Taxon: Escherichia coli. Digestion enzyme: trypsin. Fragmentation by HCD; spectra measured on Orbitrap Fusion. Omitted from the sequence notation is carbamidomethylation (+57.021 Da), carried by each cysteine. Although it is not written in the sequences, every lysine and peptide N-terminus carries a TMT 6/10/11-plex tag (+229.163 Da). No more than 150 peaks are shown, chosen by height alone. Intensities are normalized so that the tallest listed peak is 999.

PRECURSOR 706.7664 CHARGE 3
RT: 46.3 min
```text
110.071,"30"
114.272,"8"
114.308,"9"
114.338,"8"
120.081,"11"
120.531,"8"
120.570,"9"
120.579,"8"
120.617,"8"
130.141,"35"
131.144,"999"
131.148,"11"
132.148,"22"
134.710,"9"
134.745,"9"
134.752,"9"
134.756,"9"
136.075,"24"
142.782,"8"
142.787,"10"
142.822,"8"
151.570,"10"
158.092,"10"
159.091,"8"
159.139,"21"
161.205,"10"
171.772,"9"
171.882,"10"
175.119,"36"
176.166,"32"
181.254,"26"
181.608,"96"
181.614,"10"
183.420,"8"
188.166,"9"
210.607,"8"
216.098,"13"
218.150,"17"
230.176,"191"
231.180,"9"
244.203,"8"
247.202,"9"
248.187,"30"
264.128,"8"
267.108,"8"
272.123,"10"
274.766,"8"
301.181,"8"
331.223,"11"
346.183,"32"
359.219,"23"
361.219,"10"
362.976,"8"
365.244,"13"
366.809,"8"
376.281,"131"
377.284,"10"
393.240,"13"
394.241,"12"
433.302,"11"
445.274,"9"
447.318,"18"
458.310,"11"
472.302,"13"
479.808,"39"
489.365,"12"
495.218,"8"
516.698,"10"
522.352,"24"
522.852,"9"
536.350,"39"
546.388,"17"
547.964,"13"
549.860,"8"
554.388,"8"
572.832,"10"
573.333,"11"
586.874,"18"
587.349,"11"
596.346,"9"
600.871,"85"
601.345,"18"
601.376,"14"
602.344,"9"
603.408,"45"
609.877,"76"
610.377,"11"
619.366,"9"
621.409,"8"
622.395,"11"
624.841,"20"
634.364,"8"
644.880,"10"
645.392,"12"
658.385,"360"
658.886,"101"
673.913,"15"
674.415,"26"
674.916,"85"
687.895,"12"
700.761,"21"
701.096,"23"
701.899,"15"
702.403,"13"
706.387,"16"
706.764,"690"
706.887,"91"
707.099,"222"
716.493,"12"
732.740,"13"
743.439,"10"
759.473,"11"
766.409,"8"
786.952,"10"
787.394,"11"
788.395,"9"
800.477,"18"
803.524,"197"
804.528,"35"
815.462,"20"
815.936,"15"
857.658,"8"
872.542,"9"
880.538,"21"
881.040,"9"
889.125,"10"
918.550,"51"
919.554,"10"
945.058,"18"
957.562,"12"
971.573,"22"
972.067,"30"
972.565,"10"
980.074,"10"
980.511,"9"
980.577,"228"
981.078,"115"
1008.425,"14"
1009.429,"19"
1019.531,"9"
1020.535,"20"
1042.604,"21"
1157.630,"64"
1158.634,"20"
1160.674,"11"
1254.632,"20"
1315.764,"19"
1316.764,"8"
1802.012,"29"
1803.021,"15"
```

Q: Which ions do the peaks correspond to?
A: tag reporter = 130.141; tag reporter = 131.144; tag reporter = 131.148; tag reporter+i = 132.148; a1 = 331.223; b1 = 359.219; y1 = 376.281; y1+i = 377.284; b2 = 472.302; b4(2+) = 479.808; y2 = 489.365; b5(2+) = 536.350; y3 = 546.388; b6(2+) = 600.871; b3 = 601.345; b6(2+)+i = 601.376; b3+i = 602.344; y4 = 603.408; b7(2+) = 658.385; b7(2+)+i = 658.886; parent-18(3+) = 700.761; parent-18(3+)+i = 701.096; b8(2+) = 701.899; b8(2+)+i = 702.403; parent(3+) = 706.764; parent(3+)+i = 707.099; y5 = 716.493; y10(2+) = 759.473; b10(2+) = 786.952; y6 = 803.524; y6+i = 804.528; b11(2+) = 815.462; y12(2+) = 880.538; y12(2+)+i = 881.040; y7 = 918.550; y7+i = 919.554; y9 = 1160.674; b7 = 1315.764; b7+i = 1316.764

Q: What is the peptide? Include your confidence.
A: ELEKLEN(+0.98)SLGGIK
Estimated confidence: firm

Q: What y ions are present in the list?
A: y1, y2, y3, y4, y5, y6, y7, y9, y10 and y12.

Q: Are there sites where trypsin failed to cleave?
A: 1 altogether: after K4.